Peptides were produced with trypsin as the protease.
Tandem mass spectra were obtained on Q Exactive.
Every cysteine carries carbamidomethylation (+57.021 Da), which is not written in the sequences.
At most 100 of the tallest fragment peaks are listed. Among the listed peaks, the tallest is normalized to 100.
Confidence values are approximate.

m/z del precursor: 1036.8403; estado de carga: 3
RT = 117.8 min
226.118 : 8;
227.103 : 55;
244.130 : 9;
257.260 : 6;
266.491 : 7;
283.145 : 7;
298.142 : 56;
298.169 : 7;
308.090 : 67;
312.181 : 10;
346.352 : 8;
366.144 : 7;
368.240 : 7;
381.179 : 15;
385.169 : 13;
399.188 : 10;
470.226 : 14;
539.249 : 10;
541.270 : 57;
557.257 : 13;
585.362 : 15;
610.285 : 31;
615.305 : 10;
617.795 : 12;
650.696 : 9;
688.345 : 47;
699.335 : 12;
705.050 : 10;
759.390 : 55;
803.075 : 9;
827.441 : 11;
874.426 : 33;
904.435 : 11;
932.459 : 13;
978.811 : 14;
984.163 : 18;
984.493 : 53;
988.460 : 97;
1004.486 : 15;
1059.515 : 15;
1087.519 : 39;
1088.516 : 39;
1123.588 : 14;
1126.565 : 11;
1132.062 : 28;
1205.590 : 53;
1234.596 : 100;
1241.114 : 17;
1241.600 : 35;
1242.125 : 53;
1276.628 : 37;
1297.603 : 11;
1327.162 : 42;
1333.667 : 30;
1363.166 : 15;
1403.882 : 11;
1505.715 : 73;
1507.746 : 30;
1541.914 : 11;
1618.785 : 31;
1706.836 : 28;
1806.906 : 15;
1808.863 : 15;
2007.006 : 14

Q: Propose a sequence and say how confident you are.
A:
1. ASPEATAAFQQSLTSLGDVFVNDAFGTAHR | very strong, 99%

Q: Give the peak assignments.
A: y(2) = 312.18 | y(6) = 688.35 | y(7) = 759.39 | y(8) = 874.43 | y(9) = 988.46 | y(10) = 1087.52 | y(11) = 1234.60 | y(11)^2 = 617.80 | y(12) = 1333.67 | y(14) = 1505.72 | y(15) = 1618.79 | y(17) = 1806.91 | y(19) = 2007.01 | y(21)^2 = 1132.06 | y(22)^2 = 1205.59 | y(23)^2 = 1241.11 | y(24)^2 = 1276.63 | y(25)^2 = 1327.16 | b(4) = 385.17 | b(6) = 557.26 | b(8) = 699.34 | y(20)-NH3^2 = 1059.52 | b(6)-H2O = 539.25 | b(7)-H2O = 610.29 | int(ATA-H2O) = 226.12 | int(PE) = 227.10 | int(ATA) = 244.13 | int(PEA) = 298.14 | int(PEAT) = 399.19 | int(PEATA) = 470.23 | y(10) M+1 = 1088.52

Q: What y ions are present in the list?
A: y2, y6, y7, y8, y9, y10, y11, y12, y14, y15, y17, y19, y21, y22, y23, y24 and y25.

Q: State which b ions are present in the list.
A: b4, b6 and b8.